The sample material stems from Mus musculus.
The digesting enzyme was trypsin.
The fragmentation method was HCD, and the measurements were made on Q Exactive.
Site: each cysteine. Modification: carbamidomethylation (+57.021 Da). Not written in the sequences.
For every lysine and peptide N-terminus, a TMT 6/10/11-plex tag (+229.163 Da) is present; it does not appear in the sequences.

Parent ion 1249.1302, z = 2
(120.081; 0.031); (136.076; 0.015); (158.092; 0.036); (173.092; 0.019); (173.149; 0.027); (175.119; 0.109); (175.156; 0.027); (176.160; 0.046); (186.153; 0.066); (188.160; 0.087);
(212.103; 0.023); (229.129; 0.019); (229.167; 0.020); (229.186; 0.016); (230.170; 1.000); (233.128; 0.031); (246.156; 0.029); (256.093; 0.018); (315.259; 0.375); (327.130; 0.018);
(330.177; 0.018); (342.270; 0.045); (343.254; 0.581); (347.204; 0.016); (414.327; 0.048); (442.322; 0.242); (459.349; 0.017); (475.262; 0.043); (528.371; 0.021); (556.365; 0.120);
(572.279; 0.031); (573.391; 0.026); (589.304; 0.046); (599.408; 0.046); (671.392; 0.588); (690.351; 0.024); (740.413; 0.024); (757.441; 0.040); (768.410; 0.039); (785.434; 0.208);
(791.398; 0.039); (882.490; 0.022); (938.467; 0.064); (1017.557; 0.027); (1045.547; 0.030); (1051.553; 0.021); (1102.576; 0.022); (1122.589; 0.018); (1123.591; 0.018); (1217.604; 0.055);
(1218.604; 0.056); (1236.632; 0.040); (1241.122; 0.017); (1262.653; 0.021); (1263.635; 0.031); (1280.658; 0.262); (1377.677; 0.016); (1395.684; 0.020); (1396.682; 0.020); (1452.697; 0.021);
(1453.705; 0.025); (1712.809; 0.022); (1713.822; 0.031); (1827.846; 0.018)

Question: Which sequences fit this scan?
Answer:
* IVNDNPYGN[Deamidated]GTAIFTTNGATAR [99%]

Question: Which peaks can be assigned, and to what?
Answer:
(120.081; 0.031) imm. F; (136.076; 0.015) imm. Y; (158.092; 0.036) y1-NH3; (173.092; 0.019) internal TA; (173.149; 0.027) none; (175.119; 0.109) y1; (175.156; 0.027) none; (176.160; 0.046) none; (186.153; 0.066) none; (188.160; 0.087) none;
(212.103; 0.023) internal NP; (229.129; 0.019) y2-NH3; (229.167; 0.020) none; (229.186; 0.016) none; (230.170; 1.000) tag ion; (233.128; 0.031) none; (246.156; 0.029) y2; (256.093; 0.018) none; (315.259; 0.375) a1; (327.130; 0.018) internal DNP;
(330.177; 0.018) y3-NH3; (342.270; 0.045) none; (343.254; 0.581) b1; (347.204; 0.016) y3; (414.327; 0.048) a2; (442.322; 0.242) b2; (459.349; 0.017) none; (475.262; 0.043) y5; (528.371; 0.021) a3; (556.365; 0.120) b3;
(572.279; 0.031) y6-NH3; (573.391; 0.026) none; (589.304; 0.046) y6; (599.408; 0.046) none; (671.392; 0.588) b4; (690.351; 0.024) y7; (740.413; 0.024) none; (757.441; 0.040) a5; (768.410; 0.039) b5-NH3; (785.434; 0.208) b5;
(791.398; 0.039) y8; (882.490; 0.022) b6; (938.467; 0.064) y9; (1017.557; 0.027) a7; (1045.547; 0.030) b7; (1051.553; 0.021) y10; (1102.576; 0.022) b8; (1122.589; 0.018) y11; (1123.591; 0.018) y11 13C; (1217.604; 0.055) b9;
(1218.604; 0.056) b9 13C; (1236.632; 0.040) none; (1241.122; 0.017) none; (1262.653; 0.021) y13-H2O; (1263.635; 0.031) y13-NH3; (1280.658; 0.262) y13; (1377.677; 0.016) y14-H2O; (1395.684; 0.020) y14; (1396.682; 0.020) y14 13C; (1452.697; 0.021) y15;
(1453.705; 0.025) y15 13C; (1712.809; 0.022) y17; (1713.822; 0.031) y17 13C; (1827.846; 0.018) none

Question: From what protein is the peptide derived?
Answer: Methylmalonate-semialdehyde/malonate-semialdehyde dehydrogenase [acylating], mitochondrial (Aldh6a1, Q9EQ20), residues 437 to 458.

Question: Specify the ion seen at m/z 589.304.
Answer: The ion at m/z 589.304 is y6, corresponding to the last 6 residues (NGATAR), charge 1+.

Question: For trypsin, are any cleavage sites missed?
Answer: None were missed.

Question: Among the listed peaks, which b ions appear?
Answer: b1, b2, b3, b4, b5, b6, b7, b8 and b9.